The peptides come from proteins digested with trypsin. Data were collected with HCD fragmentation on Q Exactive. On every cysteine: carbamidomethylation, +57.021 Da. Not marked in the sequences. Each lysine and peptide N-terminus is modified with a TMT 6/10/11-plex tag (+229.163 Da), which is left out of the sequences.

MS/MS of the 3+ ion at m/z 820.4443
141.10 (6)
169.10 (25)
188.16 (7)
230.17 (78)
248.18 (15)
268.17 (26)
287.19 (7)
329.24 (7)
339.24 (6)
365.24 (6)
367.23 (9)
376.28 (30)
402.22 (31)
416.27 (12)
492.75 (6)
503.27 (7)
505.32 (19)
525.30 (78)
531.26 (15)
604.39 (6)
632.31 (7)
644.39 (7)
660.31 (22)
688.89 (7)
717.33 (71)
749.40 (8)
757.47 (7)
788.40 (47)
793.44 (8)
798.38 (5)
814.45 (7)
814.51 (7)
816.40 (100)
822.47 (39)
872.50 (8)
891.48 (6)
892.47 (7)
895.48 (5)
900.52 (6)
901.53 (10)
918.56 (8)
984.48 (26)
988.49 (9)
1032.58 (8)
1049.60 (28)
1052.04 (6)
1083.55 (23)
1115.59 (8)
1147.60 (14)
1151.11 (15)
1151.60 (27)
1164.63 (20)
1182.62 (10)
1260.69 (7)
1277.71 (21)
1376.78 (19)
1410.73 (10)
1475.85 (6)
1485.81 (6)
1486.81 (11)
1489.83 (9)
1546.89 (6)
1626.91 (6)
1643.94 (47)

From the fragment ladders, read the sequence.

The 3+ precursor at m/z 820.4443 corresponds to a neutral mass of 2458.311 Da.

Take water plus a proton (19.018) as the start and read the y series from the C-terminus:
y1 376.28: +357.26 = K(+229.16)
y2 505.32: +129.04 = E
y(n) 918.56: +413.24 = a gap that this step does not resolve
y(n) 1049.60: +131.04 = M
y(n) 1164.63: +115.03 = D
y(n) 1277.71: +113.08 = L/I
y(n) 1376.78: +99.07 = V
y(n) 1475.85: +99.07 = V
y(n) 1546.89: +71.04 = A
y(n) 1643.94: +97.05 = P
Beyond the last y ion, up to the whole peptide (MH+): 815.38 = a gap that this step does not resolve

b ions read from the N-terminal end; the starting point is a proton (1.007):
b1 287.19: +286.18 = G with the terminal +229.16
b2 402.22: +115.03 = D
b3 531.26: +129.04 = E
b4 660.31: +129.05 = E
b5 717.33: +57.02 = G
b6 816.40: +99.07 = V
b8 984.48: +168.08 = perhaps A + P (order unknown)
b9 1083.55: +99.07 = V
b10 1182.62: +99.07 = V
b12 1410.73: +228.11 = perhaps D + L/I, or E + V, or M + P (order unknown)

That gives GDEEGVPAVVLDM<413.24>EK; these steps do not settle the rest. I and L are not distinguished.

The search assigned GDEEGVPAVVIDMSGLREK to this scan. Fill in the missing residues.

The gap of 413.24 is SGLR, calculated 413.239.
Whole peptide: calculated 2458.314 Da, measured 2458.311.

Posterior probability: 99%
Peak annotations:
| m/z | ion |
|---|---|
| 141.10 | internal PA-CO |
| 169.10 | internal PA |
| 230.17 | whole tag |
| 268.17 | internal VPA |
| 287.19 | b1 |
| 367.23 | internal VPAV |
| 376.28 | y1 |
| 402.22 | b2 |
| 416.27 | y5^2 |
| 503.27 | a3 |
| 505.32 | y2 |
| 525.30 | y7^2 |
| 531.26 | b3 |
| 632.31 | a4 |
| 644.39 | y3-NH3 |
| 660.31 | b4 |
| 688.89 | y10^2 |
| 717.33 | b5 |
| 788.40 | a6 |
| 798.38 | b6-H2O |
| 814.45 | parent-H2O^3 |
| 816.40 | b6 |
| 822.47 | y13^2 |
| 900.52 | y15^2 |
| 901.53 | y6-NH3 |
| 918.56 | y6 |
| 984.48 | b8 |
| 1032.58 | y7-NH3 |
| 1049.60 | y7 |
| 1083.55 | b9 |
| 1147.60 | y8-NH3 |
| 1164.63 | y8 |
| 1182.62 | b10 |
| 1260.69 | y9-NH3 |
| 1277.71 | y9 |
| 1376.78 | y10 |
| 1410.73 | b12 |
| 1475.85 | y11 |
| 1546.89 | y12 |
| 1626.91 | y13-NH3 |
| 1643.94 | y13 |